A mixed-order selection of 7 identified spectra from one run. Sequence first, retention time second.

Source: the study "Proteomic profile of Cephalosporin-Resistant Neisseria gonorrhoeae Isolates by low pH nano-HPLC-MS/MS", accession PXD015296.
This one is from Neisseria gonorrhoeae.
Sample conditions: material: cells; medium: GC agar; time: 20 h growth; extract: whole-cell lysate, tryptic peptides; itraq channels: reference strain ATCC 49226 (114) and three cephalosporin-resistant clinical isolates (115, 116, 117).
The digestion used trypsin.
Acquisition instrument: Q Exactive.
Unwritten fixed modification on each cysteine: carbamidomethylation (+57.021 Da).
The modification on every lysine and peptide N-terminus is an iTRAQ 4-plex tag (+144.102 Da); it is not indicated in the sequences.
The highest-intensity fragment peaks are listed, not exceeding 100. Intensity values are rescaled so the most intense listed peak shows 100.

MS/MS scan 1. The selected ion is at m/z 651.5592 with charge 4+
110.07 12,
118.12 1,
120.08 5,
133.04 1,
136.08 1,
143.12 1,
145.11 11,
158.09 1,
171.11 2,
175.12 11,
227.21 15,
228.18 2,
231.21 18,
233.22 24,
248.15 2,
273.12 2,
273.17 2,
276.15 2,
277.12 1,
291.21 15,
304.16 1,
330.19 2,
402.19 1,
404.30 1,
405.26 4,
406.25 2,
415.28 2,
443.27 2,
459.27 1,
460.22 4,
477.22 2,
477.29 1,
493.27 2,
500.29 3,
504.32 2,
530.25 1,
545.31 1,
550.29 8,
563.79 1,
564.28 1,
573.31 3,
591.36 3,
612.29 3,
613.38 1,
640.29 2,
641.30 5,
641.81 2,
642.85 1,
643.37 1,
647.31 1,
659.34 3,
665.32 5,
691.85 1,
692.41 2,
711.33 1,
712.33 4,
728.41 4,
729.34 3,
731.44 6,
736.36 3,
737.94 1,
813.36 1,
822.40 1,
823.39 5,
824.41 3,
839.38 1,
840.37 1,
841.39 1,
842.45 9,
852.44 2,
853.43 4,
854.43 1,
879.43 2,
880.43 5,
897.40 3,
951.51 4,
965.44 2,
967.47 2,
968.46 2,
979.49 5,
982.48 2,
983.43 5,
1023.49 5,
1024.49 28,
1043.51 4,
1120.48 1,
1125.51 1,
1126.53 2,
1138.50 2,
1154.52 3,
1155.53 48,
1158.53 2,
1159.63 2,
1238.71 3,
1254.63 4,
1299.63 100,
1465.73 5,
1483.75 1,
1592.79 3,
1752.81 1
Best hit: QGIGLDNHFQQTHCSADGSDK (confidence 99%)
Ion assignments: 110.07 is imm(H); 120.08 is imm(F); 133.04 is imm(C(cam)); 145.11 is whole tag; 273.17 is b1; 291.21 is y1; 330.19 is b2; 406.25 is y2; 415.28 is a3; 443.27 is b3; 493.27 is y3; 500.29 is b4; 550.29 is y4; 563.79 is b9(2+); 613.38 is b5; 647.31 is prec-NH3(4+); 665.32 is y5; 691.85 is b11(2+); 728.41 is b6; 736.36 is y6; 823.39 is y7; 842.45 is b7; 951.51 is a8; 979.49 is b8; 983.43 is y8; 1120.48 is y9; 1254.63 is b10; 1465.73 is b12-H2O; 1483.75 is b12
Recorded at 37.7 min

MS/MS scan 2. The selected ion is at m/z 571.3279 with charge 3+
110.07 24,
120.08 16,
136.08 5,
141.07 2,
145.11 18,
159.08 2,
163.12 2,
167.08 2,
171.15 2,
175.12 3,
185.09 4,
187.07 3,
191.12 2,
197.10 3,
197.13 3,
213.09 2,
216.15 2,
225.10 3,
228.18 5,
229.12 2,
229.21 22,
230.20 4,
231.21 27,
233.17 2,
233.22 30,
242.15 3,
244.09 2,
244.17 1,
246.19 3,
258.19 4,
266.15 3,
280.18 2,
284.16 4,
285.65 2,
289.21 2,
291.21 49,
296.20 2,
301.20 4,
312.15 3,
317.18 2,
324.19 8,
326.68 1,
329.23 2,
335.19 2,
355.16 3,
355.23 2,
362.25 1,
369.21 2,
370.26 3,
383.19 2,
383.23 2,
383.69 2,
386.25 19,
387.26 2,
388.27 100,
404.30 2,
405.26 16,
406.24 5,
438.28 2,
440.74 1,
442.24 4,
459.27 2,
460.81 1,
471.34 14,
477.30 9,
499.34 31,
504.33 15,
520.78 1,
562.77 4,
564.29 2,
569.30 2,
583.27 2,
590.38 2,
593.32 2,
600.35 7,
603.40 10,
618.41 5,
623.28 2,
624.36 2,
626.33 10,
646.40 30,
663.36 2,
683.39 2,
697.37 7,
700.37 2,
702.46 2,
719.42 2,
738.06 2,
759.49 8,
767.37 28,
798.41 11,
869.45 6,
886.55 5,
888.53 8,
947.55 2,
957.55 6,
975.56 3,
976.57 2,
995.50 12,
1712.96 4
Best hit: LAGLFLESHPDPK (confidence 99%)
Ion assignments: 110.07 is imm(H); 120.08 is imm(F); 145.11 is whole tag; 185.09 is PD-CO internal; 197.10 is SH-CO internal; 213.09 is PD internal; 225.10 is SH internal; 230.20 is a1; 242.15 is AGL internal; 258.19 is b1; 291.21 is y1; 329.23 is b2; 369.21 is y5(2+); 370.26 is y2-H2O; 386.25 is b3; 388.27 is y2; 471.34 is a4; 499.34 is b4; 600.35 is y4; 618.41 is a5; 646.40 is b5; 759.49 is b6; 888.53 is b7; 957.55 is b8-H2O; 975.56 is b8
Probable second peptide in the scan: APEQLDAFAGYDK, charge 3, m/z 571.63; its peaks: 406.24 is y2; 442.24 is b3; 569.30 is y3; 626.33 is y4; 683.39 is b5; 697.37 is y5; 798.41 is b6; 869.45 is b7
Recorded at 65.0 min

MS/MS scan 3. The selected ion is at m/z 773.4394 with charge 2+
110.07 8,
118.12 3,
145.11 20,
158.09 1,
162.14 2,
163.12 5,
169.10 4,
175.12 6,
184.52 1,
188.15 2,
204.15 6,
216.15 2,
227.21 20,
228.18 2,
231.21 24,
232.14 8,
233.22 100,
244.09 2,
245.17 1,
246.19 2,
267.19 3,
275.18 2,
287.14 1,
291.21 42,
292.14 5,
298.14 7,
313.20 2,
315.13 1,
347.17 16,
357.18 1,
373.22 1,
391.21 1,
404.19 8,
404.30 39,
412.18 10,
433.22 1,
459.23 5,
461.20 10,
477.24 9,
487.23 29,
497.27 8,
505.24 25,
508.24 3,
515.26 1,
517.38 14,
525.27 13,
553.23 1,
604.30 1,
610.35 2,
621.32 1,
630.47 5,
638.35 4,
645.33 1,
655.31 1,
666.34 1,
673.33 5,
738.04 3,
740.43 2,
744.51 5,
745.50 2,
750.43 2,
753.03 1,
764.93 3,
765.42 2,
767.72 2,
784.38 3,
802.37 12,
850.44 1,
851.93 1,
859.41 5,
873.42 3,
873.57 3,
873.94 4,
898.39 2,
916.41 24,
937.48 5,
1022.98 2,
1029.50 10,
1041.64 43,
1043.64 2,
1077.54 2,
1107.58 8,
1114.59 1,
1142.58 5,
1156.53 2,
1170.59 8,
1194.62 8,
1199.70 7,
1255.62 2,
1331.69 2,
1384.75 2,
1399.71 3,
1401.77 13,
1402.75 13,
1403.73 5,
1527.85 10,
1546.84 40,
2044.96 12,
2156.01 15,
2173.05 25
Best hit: SDGTPAENLIIK (confidence 99%)
Ion assignments: 145.11 is whole tag; 204.15 is a1; 232.14 is b1; 291.21 is y1; 298.14 is PAE internal; 315.13 is AEN internal; 347.17 is b2; 357.18 is ENL internal; 404.19 is b3; 404.30 is y2; 412.18 is PAEN internal; 477.24 is a4; 487.23 is b4-H2O; 505.24 is b4; 517.38 is y3; 525.27 is PAENL internal; 630.47 is y4; 638.35 is PAENLI internal; 655.31 is b6-H2O; 673.33 is b6; 744.51 is y5; 764.93 is prec-NH3(2+); 802.37 is b7; 916.41 is b8; 1029.50 is b9; 1041.64 is y8; 1114.59 is a10; 1142.58 is b10; 1199.70 is y10
Recorded at 52.7 min

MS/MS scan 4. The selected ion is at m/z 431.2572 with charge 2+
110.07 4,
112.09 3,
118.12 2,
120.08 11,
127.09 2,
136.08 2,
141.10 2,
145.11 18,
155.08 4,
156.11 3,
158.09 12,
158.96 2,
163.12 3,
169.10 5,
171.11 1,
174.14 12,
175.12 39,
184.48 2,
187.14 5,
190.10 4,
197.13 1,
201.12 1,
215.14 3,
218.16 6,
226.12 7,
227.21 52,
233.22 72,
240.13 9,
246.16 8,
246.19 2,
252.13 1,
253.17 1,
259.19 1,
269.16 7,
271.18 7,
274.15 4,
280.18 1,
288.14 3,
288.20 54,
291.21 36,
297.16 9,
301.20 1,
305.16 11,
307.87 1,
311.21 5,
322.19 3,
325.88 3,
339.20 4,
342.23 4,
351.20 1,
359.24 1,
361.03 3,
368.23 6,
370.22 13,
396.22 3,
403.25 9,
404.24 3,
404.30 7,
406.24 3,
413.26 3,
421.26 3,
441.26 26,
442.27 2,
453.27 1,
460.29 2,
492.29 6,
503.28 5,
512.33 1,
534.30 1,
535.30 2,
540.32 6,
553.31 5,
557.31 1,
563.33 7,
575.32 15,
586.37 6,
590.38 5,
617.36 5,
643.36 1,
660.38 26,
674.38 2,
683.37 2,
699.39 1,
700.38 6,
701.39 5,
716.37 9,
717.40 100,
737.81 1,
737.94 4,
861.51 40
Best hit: GPAAVFR (confidence 99%)
Ion assignments: 112.09 is imm(R-NH3); 120.08 is imm(F); 145.11 is whole tag; 158.09 is y1-NH3; 174.14 is a1; 175.12 is y1; 240.13 is PAA internal; 305.16 is y2-NH3; 322.19 is y2; 339.20 is PAAV internal; 342.23 is a3; 370.22 is b3; 413.26 is a4; 421.26 is y3; 441.26 is b4; 492.29 is y4; 512.33 is a5; 540.32 is b5; 563.33 is y5; 643.36 is y6-NH3; 660.38 is y6; 861.51 is prec
Recorded at 35.7 min

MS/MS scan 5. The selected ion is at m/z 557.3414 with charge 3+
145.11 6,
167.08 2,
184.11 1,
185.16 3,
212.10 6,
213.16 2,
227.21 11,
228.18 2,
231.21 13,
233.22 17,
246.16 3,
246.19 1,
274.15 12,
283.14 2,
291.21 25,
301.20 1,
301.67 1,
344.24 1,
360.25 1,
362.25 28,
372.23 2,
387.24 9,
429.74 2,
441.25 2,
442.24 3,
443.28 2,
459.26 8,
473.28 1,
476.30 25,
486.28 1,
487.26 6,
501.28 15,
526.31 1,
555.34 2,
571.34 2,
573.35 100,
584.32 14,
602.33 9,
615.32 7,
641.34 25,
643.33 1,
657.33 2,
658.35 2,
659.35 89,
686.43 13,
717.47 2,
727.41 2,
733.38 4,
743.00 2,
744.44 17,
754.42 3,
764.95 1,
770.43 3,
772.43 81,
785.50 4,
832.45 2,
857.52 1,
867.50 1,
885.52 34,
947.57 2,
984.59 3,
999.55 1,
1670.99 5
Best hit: EINTGILVLPNAK (confidence 99%)
Ion assignments: 145.11 is whole tag; 184.11 is PN-CO internal; 185.16 is LV-CO internal; 212.10 is PN internal; 213.16 is LV internal; 246.16 is a1; 274.15 is b1; 283.14 is PNA internal; 291.21 is y1; 344.24 is y2-H2O; 362.25 is y2; 387.24 is b2; 473.28 is a3; 476.30 is y3; 501.28 is b3; 555.34 is y4-H2O; 573.35 is y4; 584.32 is b4-H2O; 602.33 is b4; 641.34 is b5-H2O; 659.35 is b5; 686.43 is y5; 744.44 is a6; 754.42 is b6-H2O; 772.43 is b6; 785.50 is y6; 857.52 is a7; 867.50 is b7-H2O; 885.52 is b7; 984.59 is b8
Recorded at 69.9 min

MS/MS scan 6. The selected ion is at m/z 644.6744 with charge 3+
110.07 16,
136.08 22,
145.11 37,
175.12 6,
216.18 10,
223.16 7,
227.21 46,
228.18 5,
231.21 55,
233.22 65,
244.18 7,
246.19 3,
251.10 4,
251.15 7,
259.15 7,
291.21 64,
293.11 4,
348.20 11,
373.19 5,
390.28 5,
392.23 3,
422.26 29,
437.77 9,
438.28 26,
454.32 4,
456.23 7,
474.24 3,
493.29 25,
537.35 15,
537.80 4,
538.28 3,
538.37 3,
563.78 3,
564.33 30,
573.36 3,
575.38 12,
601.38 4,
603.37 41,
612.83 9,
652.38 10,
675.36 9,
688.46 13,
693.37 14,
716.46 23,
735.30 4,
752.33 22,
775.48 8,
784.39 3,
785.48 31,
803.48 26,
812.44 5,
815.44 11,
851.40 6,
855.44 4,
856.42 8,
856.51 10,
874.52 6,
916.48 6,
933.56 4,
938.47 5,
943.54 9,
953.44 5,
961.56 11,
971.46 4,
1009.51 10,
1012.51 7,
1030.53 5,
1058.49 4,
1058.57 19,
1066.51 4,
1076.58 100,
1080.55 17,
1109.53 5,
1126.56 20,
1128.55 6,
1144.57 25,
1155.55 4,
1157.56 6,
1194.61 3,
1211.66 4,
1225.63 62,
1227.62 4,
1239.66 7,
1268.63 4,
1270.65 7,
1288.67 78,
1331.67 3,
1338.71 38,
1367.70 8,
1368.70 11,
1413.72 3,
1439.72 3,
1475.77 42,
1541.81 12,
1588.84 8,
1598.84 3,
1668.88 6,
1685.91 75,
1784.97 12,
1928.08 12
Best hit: KGELSASDYEAAMK (confidence 99%)
Ion assignments: 136.08 is imm(Y); 145.11 is whole tag; 291.21 is y1; 422.26 is y2; 437.77 is b6(2+); 493.29 is y3; 564.33 is y4; 575.38 is a3; 603.37 is b3; 675.36 is y5-H2O; 688.46 is a4; 693.37 is y5; 716.46 is b4; 785.48 is b5-H2O; 803.48 is b5; 856.51 is b6-H2O; 874.52 is b6; 933.56 is a7; 961.56 is b7; 971.46 is y7; 1058.49 is y8; 1058.57 is b8-H2O; 1076.58 is b8; 1211.66 is a9; 1239.66 is b9; 1368.70 is b10; 1439.72 is b11
Recorded at 46.4 min

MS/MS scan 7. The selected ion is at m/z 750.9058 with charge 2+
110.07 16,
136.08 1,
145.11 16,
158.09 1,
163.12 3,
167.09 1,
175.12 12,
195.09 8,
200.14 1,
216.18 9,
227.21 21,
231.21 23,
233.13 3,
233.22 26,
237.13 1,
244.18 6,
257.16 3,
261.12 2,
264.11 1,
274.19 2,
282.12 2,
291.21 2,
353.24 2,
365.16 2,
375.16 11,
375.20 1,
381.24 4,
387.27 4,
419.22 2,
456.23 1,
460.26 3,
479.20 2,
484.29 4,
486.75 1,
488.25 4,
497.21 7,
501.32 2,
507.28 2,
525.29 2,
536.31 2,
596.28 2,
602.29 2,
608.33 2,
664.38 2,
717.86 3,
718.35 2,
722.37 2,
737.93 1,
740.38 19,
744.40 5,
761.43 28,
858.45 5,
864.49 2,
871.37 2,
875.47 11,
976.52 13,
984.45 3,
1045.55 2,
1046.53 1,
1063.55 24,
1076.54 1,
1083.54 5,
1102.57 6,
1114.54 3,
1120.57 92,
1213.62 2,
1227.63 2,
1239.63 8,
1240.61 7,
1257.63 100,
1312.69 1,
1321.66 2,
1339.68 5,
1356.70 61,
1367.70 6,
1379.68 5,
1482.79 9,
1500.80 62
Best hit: VHGSTNPYNIVR (confidence 99%)
Ion assignments: 110.07 is imm(H); 136.08 is imm(Y); 145.11 is whole tag; 158.09 is y1-NH3; 167.09 is HG-CO internal; 175.12 is y1; 195.09 is HG internal; 216.18 is a1; 233.13 is PY-CO internal; 244.18 is b1; 257.16 is y2-NH3; 261.12 is PY internal; 264.11 is HGS-H2O internal; 274.19 is y2; 282.12 is HGS internal; 353.24 is a2; 375.16 is NPY internal; 381.24 is b2; 387.27 is y3; 419.22 is b7(2+); 484.29 is y4-NH3; 488.25 is PYNI internal; 501.32 is y4; 507.28 is b4-H2O; 525.29 is b4; 608.33 is b5-H2O; 664.38 is y5; 722.37 is b6-H2O; 740.38 is b6; 744.40 is y6-NH3; 761.43 is y6; 858.45 is y7-NH3; 875.47 is y7; 976.52 is y8; 1045.55 is y9-H2O; 1046.53 is y9-NH3; 1063.55 is y9; 1102.57 is y10-H2O; 1114.54 is b9; 1120.57 is y10; 1227.63 is b10; 1239.63 is y11-H2O; 1240.61 is y11-NH3; 1257.63 is y11; 1500.80 is prec
Recorded at 38.3 min